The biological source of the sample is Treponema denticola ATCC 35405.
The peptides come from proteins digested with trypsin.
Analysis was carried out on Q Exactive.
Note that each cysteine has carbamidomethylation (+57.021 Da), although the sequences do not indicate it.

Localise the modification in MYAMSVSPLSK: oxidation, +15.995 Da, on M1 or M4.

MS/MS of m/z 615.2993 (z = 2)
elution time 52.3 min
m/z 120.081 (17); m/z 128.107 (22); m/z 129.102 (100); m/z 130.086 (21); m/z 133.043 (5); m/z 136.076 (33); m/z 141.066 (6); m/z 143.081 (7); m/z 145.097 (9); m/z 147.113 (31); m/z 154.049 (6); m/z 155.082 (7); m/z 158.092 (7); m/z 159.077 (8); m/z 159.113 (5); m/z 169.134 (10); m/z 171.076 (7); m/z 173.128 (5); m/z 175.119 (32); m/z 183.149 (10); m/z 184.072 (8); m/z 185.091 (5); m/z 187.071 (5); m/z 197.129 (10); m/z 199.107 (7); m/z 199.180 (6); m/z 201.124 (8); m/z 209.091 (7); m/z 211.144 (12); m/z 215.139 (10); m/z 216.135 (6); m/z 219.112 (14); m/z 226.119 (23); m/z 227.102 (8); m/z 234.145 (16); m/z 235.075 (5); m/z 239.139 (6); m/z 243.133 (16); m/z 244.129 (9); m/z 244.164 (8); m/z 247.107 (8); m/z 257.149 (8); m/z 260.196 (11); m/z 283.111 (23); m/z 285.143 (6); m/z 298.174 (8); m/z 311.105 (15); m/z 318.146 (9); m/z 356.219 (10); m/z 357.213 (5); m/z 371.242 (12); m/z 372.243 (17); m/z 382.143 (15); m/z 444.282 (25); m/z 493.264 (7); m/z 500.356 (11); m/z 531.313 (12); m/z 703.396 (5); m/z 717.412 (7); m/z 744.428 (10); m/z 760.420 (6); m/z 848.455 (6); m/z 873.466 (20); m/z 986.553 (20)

b2 at 311.105, b3 at 382.143 and y8 at 848.455 can be explained by M1 but not by M4. Modified at M1: M(+15.99)YAMSVSPLSK.

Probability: 99%
What each peak is: 147.113 is y1, 234.145 is y2, 444.282 is y4, 531.313 is y5, 717.412 is y7, 848.455 is y8, 311.105 is b2, 382.143 is b3, 129.102 is y1-H2O, 130.086 is y1-NH3, 216.135 is y2-H2O, 247.107 is b2-CH4SO, 318.146 is b3-CH4SO, 283.111 is a2, 298.174 is internal SPL, 136.076 is immonium Y